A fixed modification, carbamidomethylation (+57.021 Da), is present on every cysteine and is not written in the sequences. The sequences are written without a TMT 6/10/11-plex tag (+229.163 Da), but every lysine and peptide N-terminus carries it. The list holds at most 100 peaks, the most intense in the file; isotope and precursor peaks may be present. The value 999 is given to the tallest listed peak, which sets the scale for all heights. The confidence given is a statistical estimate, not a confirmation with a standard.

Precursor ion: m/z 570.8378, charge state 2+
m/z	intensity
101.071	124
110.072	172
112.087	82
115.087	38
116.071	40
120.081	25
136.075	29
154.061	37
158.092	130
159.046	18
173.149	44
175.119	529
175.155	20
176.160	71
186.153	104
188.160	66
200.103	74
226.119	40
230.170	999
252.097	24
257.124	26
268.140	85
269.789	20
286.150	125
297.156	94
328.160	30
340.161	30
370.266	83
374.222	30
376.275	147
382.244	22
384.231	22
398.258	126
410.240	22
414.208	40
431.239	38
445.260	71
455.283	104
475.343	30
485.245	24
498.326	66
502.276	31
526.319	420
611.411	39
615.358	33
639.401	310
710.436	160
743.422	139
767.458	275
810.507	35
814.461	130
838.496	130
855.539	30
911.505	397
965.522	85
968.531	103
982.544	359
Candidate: PAGAIAGAQR
Assignment confidence: high
Next best: -
Mods: only the fixed ones
Calculated monoisotopic mass: 1139.6614 Da
Precursor error: -0.3 ppm
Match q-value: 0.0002
Taxon: Homo sapiens
Observed mass: 1139.661 Da
Order taken from the database: none
Identified fragments: 175.12 [y1] | 374.22 [y3] | 431.24 [y4] | 502.28 [y5] | 615.36 [y6] | 743.42 [y8] | 814.46 [y9] | 398.26 [b2] | 455.28 [b3] | 526.32 [b4] | 639.40 [b5] | 710.44 [b6] | 767.46 [b7] | 838.50 [b8] | 158.09 [y1-NH3] | 286.15 [y2-NH3] | 414.21 [y4-NH3] | 485.25 [y5-NH3] | 370.27 [a2] | 498.33 [a4] | 611.41 [a5] | 810.51 [a8] | 200.10 [internal AQ] | 257.12 [internal GAQ] | 328.16 [internal AGAQ] | 101.07 [imm Q] | 112.09 [imm R-NH3] | 230.17 [cleaved tag]

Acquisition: Organism(s): Homo sapiens. Sample details: material: lysate mix of HEK293, K-562, HepG2 cells and placenta; method: kinobeads pull-down, TMT labelled. Protease used: trypsin.